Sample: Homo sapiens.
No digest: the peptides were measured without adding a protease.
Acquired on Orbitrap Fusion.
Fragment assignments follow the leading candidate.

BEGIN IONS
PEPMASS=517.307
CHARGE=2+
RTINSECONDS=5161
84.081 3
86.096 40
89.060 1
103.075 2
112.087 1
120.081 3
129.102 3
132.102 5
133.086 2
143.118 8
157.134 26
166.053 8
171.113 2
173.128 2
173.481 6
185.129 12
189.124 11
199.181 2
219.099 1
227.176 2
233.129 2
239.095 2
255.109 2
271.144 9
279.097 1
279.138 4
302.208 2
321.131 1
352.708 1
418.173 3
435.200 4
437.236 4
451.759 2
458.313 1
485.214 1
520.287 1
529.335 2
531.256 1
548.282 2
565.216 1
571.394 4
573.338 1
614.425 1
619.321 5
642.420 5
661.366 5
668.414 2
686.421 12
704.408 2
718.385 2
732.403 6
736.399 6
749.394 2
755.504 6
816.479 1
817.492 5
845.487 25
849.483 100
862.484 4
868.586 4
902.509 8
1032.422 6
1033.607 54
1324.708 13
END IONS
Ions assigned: y1 +I = 132.102, y2 +G = 189.124, y3 +L = 302.208, y5 +RI = 571.394, y6 +D = 686.421, y7 +Y = 849.483, b2 +AI = 185.129, b5 +YDR = 619.321, b6 +I = 732.403, b7 +L = 845.487, b8 +G = 902.509, b8²⁺ = 451.759, y2-H2O = 171.113, y6-H2O = 668.414, a2 = 157.134, a6 = 704.408, a7 = 817.492, p = 1033.607, internal IL-CO = 199.181, internal IL = 227.176, internal YD = 279.097, internal YDR = 435.200, internal IYDR = 548.282, imm. L/I = 86.096, imm. R-NH3 = 112.087
Top candidate: AIYDRILGI
Reliability: 99%
Not ruled out: none
Elemental formula: C48H80N12O13; Calculated mass: 1032.5968 Da; Matched intensity: 72%; Species: Homo sapiens